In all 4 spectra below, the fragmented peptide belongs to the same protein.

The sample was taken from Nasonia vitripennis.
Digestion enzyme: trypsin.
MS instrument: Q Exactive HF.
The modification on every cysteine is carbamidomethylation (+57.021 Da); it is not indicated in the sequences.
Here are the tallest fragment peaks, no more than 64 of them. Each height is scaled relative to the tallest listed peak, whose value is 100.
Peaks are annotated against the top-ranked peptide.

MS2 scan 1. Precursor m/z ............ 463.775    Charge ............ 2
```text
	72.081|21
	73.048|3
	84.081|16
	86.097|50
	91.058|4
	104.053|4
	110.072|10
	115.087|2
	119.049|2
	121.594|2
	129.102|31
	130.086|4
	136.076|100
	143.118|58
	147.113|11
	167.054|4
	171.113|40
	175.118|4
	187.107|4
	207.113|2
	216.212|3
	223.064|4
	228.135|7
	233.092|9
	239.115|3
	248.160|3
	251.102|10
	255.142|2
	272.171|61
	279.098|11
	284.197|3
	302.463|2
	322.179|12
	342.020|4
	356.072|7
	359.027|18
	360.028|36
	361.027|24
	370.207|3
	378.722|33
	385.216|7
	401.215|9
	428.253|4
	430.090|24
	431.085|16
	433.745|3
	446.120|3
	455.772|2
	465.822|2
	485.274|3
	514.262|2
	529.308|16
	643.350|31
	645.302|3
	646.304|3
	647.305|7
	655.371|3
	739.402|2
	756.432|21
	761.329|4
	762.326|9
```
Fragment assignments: 175.118 [y1 +R]; 272.171 [y2 +P]; 401.215 [y3 +E]; 529.308 [y4 +K]; 643.350 [y5 +N]; 322.179 [y5++]; 756.432 [y6 +L]; 378.722 [y6++]; 428.253 [y7++ +V]; 171.113 [b2 +AV]; 284.197 [b3 +L]; 655.371 [b6 +NKE]; 255.142 [y2-NH3]; 739.402 [y6-NH3]; 370.207 [y6-NH3++]; 143.118 [a2]; 228.135 [internal LN]; 485.274 [internal LNKE]; 72.081 [immonium V]; 84.081 [immonium K-NH3]; 86.097 [immonium L/I]
Call: AVLNKEPR - confident

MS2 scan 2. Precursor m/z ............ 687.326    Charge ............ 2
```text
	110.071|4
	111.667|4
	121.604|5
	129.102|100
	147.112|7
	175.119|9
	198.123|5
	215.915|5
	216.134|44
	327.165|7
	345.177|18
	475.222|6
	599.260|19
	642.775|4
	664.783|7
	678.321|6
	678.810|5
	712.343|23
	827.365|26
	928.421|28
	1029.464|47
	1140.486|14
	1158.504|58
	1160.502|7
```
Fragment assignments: 175.119 [y1 +R]; 599.260 [y4 +YCT]; 712.343 [y5 +I]; 827.365 [y6 +D]; 928.421 [y7 +T]; 1029.464 [y8 +T]; 1158.504 [y9 +E]; 216.134 [b2 +SK]; 345.177 [b3 +E]; 198.123 [b2-H2O]; 327.165 [b3-H2O]; 678.321 [precursor-H2O++]; 678.810 [precursor-NH3++]
Call: SKETTDIYCTR - fairly confident

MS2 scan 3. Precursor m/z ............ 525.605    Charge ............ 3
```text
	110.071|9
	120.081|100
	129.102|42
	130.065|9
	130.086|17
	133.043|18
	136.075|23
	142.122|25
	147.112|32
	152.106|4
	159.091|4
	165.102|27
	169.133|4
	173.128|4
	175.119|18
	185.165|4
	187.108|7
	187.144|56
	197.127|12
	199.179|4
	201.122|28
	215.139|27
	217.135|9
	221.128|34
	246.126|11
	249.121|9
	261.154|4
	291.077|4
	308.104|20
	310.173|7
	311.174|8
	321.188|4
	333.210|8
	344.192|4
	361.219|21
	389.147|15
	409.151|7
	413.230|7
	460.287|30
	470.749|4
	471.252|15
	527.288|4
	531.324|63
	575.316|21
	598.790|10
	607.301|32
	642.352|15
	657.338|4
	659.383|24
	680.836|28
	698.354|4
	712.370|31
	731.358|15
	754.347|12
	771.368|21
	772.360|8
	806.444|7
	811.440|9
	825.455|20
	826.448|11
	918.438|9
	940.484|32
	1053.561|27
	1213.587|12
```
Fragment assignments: 147.112 [y1 +K]; 333.210 [y3 +SV]; 575.316 [y5 +NQ]; 712.370 [y6 +H]; 825.455 [y7 +L]; 413.230 [y7++]; 940.484 [y8 +D]; 470.749 [y8++]; 1053.561 [y9 +L]; 527.288 [y9++]; 1213.587 [y10 +C]; 607.301 [y10++]; 680.836 [y11++ +F]; 731.358 [y12++ +T]; 215.139 [b2 +IT]; 129.102 [y1-H2O]; 130.086 [y1-NH3]; 598.790 [y10-NH3++]; 197.127 [b2-H2O]; 344.192 [b3-H2O]; 187.144 [a2]; 187.108 [internal SV]; 221.128 [internal TF-CO]; 249.121 [internal TF]; 308.104 [internal FC]; 389.147 [internal CLD]; 409.151 [internal TFC]; 110.071 [immonium H]; 120.081 [immonium F]; 133.043 [immonium C(cam)]
Call: ITFCLDLHNQSVK - confident

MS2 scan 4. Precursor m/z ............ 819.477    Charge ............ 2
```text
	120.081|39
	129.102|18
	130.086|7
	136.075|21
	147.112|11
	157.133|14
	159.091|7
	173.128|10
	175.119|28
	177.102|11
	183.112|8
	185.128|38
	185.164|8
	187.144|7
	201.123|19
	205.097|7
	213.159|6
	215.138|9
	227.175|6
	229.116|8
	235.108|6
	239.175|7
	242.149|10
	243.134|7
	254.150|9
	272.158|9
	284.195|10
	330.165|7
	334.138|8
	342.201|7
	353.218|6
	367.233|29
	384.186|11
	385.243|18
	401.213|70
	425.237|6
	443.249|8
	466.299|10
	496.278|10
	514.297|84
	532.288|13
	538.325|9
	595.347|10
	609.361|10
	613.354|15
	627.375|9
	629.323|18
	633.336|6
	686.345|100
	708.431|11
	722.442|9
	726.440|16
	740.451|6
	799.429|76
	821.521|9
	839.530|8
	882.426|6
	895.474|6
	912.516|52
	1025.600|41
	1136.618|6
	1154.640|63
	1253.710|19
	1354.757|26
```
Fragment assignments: 175.119 [y1 +R]; 401.213 [y3 +PE]; 514.297 [y4 +I]; 629.323 [y5 +D]; 686.345 [y6 +G]; 799.429 [y7 +L]; 912.516 [y8 +L]; 1025.600 [y9 +L]; 1154.640 [y10 +E]; 1253.710 [y11 +V]; 1354.757 [y12 +T]; 185.128 [b2 +LA]; 284.195 [b3 +V]; 385.243 [b4 +T]; 613.354 [b6 +VE]; 726.440 [b7 +L]; 839.530 [b8 +L]; 384.186 [y3-NH3]; 367.233 [b4-H2O]; 466.299 [b5-H2O]; 595.347 [b6-H2O]; 708.431 [b7-H2O]; 157.133 [a2]; 173.128 [internal VT-CO]; 183.112 [internal VT-H2O]; 201.123 [internal VT]; 215.138 [internal EL-CO]; 227.175 [internal LL]; 229.116 [internal VE]; 243.134 [internal EL]; 254.150 [internal AVT-H2O]; 272.158 [internal AVT]; 330.165 [internal TVE]; 342.201 [internal VEL]; 443.249 [internal TVEL]
Call: LAVTVELLLGDIPER - confident

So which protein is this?
PCI domain-containing protein (100114055, A0A7M7G7B9).

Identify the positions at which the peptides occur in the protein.
AVLNKEPR (49-56), LAVTVELLLGDIPER (294-308), SKETTDIYCTR (423-433), ITFCLDLHNQSVK (443-455).

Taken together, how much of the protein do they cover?
47 of its 497 residues (9%).